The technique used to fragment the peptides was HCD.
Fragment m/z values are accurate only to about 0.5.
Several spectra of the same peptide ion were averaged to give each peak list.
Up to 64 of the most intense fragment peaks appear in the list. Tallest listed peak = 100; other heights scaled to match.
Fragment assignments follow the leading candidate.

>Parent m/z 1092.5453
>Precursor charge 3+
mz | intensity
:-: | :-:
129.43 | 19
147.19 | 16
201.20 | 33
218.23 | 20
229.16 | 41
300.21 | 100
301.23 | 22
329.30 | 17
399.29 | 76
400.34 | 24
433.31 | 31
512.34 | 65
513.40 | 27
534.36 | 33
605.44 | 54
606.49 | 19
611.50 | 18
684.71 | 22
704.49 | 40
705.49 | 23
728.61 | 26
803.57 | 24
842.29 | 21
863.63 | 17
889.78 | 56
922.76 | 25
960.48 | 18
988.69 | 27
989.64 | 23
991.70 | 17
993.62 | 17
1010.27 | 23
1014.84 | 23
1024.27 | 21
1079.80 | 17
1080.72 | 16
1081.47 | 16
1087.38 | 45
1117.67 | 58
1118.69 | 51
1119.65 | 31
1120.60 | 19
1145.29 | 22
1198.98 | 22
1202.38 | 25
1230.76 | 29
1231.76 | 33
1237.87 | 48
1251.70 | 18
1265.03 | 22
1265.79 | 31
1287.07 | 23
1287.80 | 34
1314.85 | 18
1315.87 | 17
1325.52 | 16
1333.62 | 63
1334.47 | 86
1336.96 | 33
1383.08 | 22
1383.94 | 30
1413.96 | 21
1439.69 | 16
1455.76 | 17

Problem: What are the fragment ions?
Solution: 147.19 is y1 +K | 218.23 is y2 +A | 433.31 is y4 +SQ | 534.36 is y5 +T | 605.44 is y6 +A | 704.49 is y7 +V | 803.57 is y8 +V | 988.69 is y10 +NA | 1117.67 is y11 +E | 1230.76 is y12 +I | 684.71 is y13^2+ +H | 842.29 is y16^2+ +IDS | 1265.03 is y24^2+ | 1333.62 is y25^2+ +H | 1383.08 is y26^2+ +V | 1439.69 is y27^2+ +L | 229.16 is b2 +DL | 300.21 is b3 +A | 399.29 is b4 +V | 512.34 is b5 +L | 611.50 is b6 +V | 863.63 is b8 +HD | 991.70 is b9 +Q | 1287.07 is b24^2+ | 329.30 is y3-17 | 201.20 is a2 | 400.34 is b4 isotope | 513.40 is b5 isotope | 606.49 is y6 isotope | 705.49 is y7 isotope | 1118.69 is y11 isotope

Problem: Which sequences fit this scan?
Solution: DLAVLVHDQGAMIDDIDSHIENAVVATSQAK [99%]

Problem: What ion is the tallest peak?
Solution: The peak at m/z 300.21 is the ion b3, which here means the first 3 residues (DLA), charge 1+.